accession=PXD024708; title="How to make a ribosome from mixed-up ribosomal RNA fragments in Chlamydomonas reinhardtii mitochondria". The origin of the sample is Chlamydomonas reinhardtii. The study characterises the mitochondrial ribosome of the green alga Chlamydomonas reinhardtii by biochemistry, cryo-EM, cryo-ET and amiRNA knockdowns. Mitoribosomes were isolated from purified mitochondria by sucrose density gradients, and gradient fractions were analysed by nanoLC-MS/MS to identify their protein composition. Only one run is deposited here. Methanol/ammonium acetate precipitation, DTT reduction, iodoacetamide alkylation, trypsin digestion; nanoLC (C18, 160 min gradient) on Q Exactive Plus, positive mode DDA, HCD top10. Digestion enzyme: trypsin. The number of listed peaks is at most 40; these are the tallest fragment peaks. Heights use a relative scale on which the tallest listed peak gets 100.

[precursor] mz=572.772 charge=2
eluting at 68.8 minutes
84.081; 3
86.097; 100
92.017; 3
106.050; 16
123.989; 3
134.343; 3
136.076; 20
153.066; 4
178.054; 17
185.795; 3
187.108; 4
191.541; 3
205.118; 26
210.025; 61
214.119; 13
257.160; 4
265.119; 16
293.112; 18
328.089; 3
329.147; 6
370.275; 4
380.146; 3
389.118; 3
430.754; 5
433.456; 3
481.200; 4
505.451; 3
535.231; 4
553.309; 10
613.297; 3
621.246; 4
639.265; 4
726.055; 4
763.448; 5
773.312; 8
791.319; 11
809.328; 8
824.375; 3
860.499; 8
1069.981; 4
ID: YESSTASTLVS, high, 99%
Modified residues: none; Elemental formula: C48H77N11O21; Bonds covered: 5 of 10; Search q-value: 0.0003; Precursor neutral mass: 1143.529 Da
Marked peaks: 86.10 immonium L/I, 106.05 y1, 136.08 immonium Y, 187.11 y2-H2O, 205.12 y2, 265.12 a2, 293.11 b2, 380.15 b3, 639.27 b6, 809.33 b8-H2O